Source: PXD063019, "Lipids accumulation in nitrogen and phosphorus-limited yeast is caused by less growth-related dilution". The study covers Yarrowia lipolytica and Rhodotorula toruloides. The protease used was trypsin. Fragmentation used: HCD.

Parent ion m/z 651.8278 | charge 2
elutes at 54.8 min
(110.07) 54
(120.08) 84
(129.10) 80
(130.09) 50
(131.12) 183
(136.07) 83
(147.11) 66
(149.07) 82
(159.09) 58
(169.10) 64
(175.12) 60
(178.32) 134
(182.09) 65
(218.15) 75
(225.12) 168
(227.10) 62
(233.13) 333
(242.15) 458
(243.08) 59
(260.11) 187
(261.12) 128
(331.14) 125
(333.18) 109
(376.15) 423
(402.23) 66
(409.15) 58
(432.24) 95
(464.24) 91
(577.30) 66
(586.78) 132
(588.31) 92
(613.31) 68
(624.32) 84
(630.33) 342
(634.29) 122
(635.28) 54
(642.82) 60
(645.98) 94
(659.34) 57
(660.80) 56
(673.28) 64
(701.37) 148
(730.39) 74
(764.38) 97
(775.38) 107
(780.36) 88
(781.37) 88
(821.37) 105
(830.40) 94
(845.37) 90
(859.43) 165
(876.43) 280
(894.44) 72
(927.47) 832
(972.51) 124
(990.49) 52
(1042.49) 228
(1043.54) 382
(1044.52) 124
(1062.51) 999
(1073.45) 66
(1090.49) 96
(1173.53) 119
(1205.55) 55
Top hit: MQALEAAWGPTK, probability 99%
Chemical formula: C58H91N15O17S
Source protein: BY PROTMAP: gi|472581364|gb|EMS19103.1| DnaJ family protein [Rhodosporidium toruloides NP11] gi|647395449|emb|CDR36869.1| RHTO0S02e07910g1_1 [Rhodosporidium toruloides] (FGENESH: predicted gene_8.242, A0A0K3CMW5)
Residues: 167-178
Stretches of unproven order: M1-Q2, G9-T11
Peak annotations:
| m/z | ion |
|---|---|
| 129.10 | y1-H2O |
| 130.09 | y1-NH3 |
| 147.11 | y1 |
| 159.09 | immonium W |
| 243.08 | b2-NH3 |
| 260.11 | b2 |
| 331.14 | b3 |
| 402.23 | y4 |
| 577.30 | y11-H2O++ |
| 588.31 | y5 |
| 642.82 | prec-H2O++ |
| 730.39 | y7 |
| 859.43 | y8 |
| 972.51 | y9 |
| 1043.54 | y10 |